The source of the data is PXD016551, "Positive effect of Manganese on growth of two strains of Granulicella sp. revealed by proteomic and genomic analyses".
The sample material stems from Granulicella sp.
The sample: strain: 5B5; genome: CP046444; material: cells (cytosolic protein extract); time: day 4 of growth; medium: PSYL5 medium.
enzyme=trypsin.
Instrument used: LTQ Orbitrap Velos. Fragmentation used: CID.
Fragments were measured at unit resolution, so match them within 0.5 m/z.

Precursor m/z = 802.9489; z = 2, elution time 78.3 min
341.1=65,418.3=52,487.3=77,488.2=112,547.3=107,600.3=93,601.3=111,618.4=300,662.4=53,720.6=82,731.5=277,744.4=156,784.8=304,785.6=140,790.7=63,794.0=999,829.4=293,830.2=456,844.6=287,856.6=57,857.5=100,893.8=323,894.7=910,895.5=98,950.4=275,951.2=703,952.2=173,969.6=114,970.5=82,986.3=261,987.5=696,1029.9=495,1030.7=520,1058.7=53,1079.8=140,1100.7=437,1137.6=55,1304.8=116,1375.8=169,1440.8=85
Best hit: QTAGFLE[Methyl]LLAETAVK (90%)
Modified residues: methylation on E7 | Monoisotopic mass: 1603.8821 Da | Intensity explained: 50% | From protein: Viral histone-like protein (HDF16_003029, A0A7W7ZE98) | Measured neutral mass: 1603.883 Da | Residues whose order the peaks leave open: Q1-T2, G4-F5, L9-A10, T12-K15
Fragment assignments: 341.1 is b4-NH3, 418.3 is y4, 487.3 is b5-H2O, 488.2 is b5-NH3, 547.3 is y5, 600.3 is b6-H2O, 601.3 is b6-NH3 or y6-NH3, 618.4 is y6 or b6, 731.5 is y7, 744.4 is b7-NH3, 794.0 is parent-H2O 2+, 844.6 is y8, 856.6 is b8-H2O, 857.5 is b8-NH3, 969.6 is b9-H2O or y9-H2O, 987.5 is y9, 1030.7 is a10, 1058.7 is b10, 1100.7 is y10, 1304.8 is y12, 1375.8 is y13, 1440.8 is b14-H2O